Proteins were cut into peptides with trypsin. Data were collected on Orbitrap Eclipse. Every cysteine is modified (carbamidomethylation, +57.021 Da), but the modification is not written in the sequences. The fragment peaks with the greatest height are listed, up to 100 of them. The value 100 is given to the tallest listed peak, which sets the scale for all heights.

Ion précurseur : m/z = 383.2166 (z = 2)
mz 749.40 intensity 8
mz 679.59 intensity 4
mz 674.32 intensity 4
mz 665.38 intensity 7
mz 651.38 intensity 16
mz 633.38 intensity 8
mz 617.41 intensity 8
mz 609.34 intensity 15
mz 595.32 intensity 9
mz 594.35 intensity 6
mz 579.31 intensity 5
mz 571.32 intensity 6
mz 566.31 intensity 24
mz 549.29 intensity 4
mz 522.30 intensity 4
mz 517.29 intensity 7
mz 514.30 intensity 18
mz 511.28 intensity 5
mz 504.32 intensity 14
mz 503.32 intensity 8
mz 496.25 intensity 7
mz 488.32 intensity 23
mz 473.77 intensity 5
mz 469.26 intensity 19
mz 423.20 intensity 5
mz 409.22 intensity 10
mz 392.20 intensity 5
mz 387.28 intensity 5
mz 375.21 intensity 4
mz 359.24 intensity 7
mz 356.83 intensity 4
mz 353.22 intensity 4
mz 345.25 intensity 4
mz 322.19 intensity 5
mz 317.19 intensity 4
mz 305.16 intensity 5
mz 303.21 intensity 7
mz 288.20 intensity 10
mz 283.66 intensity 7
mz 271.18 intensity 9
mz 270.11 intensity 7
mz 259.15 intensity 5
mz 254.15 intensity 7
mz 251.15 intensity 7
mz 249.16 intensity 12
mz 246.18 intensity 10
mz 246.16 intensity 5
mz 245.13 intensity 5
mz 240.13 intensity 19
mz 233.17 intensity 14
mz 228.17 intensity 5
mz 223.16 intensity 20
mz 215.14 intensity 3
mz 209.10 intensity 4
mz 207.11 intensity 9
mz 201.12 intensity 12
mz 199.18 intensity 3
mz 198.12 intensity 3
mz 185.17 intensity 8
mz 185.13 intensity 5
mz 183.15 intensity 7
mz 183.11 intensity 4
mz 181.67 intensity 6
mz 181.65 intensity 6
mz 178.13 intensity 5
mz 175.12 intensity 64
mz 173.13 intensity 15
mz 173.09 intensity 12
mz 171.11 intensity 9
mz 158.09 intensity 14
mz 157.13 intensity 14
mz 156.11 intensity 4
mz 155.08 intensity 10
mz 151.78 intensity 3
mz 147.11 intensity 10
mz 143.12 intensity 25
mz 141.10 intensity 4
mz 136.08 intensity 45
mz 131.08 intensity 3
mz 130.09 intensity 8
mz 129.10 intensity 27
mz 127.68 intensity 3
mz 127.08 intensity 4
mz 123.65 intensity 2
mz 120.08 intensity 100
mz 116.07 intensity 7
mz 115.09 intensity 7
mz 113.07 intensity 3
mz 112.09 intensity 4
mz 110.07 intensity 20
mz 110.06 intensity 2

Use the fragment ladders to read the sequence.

Precursor m/z 383.2166 at 2+ works out to 764.419 Da neutral mass.

y series read C-terminus first; origin at water plus a proton (19.018):
y1 175.12: +156.10 = R
y2 322.19: +147.07 = F
y3 409.22: +87.03 = S
y4 496.25: +87.03 = S
y5 595.32: +99.07 = V
Subtracting the last y ion from MH+: 170.11 = a gap that may be A + V, or G + L/I (this step gives no order)

These steps get as far as (170.11 Da)VSSFR, leaving the gaps open.

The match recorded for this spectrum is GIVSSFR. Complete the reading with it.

GI weighs 170.106, for the gap of 170.11.
The peptide's calculated mass is 764.418 Da.

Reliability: very likely
Annotated peaks: y1+ +R at 175.12 | y2+ +F at 322.19 | y3+ +S at 409.22 | y4+ +S at 496.25 | y5+ +V at 595.32 | b2+ +GI at 171.11 | y1-NH3+ at 158.09 | y2-NH3+ at 305.16 | y3-NH3+ at 392.20 | a2+ at 143.12 | Imm-R-NH3 at 112.09 | Imm-F at 120.08